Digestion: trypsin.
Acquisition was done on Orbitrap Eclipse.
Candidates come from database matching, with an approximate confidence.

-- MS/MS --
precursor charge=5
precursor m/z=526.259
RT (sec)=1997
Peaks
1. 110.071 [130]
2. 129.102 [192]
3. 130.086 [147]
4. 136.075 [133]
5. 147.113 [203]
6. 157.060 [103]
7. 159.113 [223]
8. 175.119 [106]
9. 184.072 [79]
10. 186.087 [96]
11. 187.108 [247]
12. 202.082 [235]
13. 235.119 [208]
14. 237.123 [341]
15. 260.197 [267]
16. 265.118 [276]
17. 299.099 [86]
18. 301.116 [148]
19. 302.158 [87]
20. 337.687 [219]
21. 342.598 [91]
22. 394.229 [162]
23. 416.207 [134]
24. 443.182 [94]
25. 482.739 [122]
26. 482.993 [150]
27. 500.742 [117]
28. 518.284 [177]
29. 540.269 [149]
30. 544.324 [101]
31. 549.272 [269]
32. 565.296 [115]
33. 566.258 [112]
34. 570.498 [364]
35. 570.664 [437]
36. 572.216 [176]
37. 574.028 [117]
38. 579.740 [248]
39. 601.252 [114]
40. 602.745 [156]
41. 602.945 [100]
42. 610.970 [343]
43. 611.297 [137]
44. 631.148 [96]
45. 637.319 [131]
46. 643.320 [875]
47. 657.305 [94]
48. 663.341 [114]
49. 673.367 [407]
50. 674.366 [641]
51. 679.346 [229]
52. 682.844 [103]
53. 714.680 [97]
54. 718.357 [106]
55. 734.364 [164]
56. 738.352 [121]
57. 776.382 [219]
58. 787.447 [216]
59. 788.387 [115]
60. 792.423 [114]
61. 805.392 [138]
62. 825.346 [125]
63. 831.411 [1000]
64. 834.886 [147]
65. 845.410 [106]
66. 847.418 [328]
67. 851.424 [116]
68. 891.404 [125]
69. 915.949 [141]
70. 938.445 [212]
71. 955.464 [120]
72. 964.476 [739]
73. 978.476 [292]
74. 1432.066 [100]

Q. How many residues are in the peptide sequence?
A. Number of residues: 23.

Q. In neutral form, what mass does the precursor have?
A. 2626.259 Da, which is the difference m/z − 1.00728 multiplied by 5.

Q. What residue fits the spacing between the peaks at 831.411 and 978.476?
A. The observed gap, 147.065, agrees with the residue mass of phenylalanine (F), 147.068.

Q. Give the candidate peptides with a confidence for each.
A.
1. VSNNADVPHSQEKDKFPTDEELK, probability 99%

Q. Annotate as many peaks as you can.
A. y1 at 147.11 | y2 at 260.20 | y4 at 518.28 | y6 at 734.36 | y7 at 831.41 | y7²⁺ at 416.21 | y8 at 978.48 | y10²⁺ at 611.30 | y14²⁺ at 847.42 | y15²⁺ at 915.95 | y15³⁺ at 610.97 | y16²⁺ at 964.48 | y16³⁺ at 643.32 | y18³⁺ at 714.68 | y19³⁺ at 738.35 | y20³⁺ at 776.38 | b2 at 187.11 | b6 at 601.25 | y1-H2O at 129.10 | y1-NH3 at 130.09 | y16-H2O²⁺ at 955.46 | b11-H2O²⁺ at 566.26 | b17-H2O²⁺ at 938.45 | a2 at 159.11 | int(SN-H2O) at 184.07 | int(NA) at 186.09 | int(SN) at 202.08 | int(PH) at 235.12 | int(NAD) at 301.12 | int(PTDEE) at 572.22 | imm(H) at 110.07

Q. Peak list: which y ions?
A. y1, y2, y4, y6, y7, y8, y10, y14, y15, y16, y18, y19 and y20.

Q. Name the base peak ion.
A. Peak m/z 831.411 -> y7: the last 7 residues (PTDEELK), charge 1+.

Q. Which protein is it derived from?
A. Myosin F (TGME49_278870, A0A125YRU2), residues 1096 to 1118.

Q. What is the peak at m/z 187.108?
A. The peak at m/z 187.108 is assigned to b2, which represents the first 2 residues (VS), charge 1+.